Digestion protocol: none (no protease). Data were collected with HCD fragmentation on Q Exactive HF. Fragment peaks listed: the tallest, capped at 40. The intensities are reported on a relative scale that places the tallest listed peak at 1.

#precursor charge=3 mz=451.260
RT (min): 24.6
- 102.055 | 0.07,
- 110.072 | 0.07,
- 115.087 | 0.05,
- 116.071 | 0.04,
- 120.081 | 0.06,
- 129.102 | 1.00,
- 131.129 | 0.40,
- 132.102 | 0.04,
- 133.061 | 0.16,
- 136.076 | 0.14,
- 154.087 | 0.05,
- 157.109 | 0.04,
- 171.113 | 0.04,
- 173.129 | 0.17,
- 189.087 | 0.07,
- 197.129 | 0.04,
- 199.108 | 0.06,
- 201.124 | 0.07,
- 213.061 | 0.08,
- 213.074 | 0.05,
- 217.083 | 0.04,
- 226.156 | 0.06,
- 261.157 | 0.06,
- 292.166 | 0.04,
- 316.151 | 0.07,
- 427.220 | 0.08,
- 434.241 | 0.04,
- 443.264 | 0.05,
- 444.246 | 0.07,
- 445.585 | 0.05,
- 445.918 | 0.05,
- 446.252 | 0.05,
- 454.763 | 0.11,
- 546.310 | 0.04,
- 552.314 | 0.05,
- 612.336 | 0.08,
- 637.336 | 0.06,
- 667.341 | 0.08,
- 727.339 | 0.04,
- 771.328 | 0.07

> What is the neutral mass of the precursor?
Neutral mass = 3 × (m/z − 1.00728) = 1350.758 Da.

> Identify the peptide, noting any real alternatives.
KSIDLKDKYKN
Probability: 0.99

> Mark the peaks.
133.06 is y1 +N, 261.16 is y2 +K, 552.31 is y4 +KY, 667.34 is y5 +D, 454.76 is y7++ +LK, 612.34 is y10++ +SID, 444.25 is b4, 546.31 is b9++, 446.25 is y7-NH3++, 199.11 is b2-NH3, 427.22 is b4-NH3, 445.59 is precursor-NH3+++, 316.15 is SID internal, 136.08 is immonium Y, 445.92 is precursor-NH3+++ isotope

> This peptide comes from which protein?
60 kDa heat shock protein, mitochondrial (HSPD1, P10809), residues 82 to 92.

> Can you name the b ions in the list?
b4 and b9.